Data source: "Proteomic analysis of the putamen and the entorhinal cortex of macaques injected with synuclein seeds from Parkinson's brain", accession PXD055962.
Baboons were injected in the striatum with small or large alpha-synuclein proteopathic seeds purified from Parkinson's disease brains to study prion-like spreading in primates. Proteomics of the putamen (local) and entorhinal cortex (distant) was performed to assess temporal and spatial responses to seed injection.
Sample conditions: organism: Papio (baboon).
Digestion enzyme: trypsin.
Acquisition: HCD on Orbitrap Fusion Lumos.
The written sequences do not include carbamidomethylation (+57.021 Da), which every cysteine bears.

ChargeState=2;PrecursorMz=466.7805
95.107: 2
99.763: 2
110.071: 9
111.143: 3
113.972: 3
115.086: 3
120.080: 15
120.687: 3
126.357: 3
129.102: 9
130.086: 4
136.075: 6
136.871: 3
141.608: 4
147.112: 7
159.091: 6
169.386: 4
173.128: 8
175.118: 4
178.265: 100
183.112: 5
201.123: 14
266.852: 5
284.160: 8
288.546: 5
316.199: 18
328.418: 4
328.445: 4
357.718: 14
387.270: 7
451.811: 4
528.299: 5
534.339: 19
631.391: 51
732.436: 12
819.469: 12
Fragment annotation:
immonium F 120.080
a2 173.128
y1 175.118
b2-H2O 183.112
b2 201.123
b3-H2O 284.160
y5^2 316.199
y6-H2O^2 357.718
y3 387.270
y4 534.339
y5 631.391
y6 732.436
y7 819.469
Peptide: LSTPFVIR
How sure: high, 99%
PTMs: none; Chemical formula: C44H73N11O11; Intensity explained: 48%; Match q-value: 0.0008; Protein: Guanylate cyclase soluble subunit alpha-2 (GUCY1A2, A0A8I5NCL4); Neutral mass: 931.546 Da; Order not shown by the fragments: V6-I7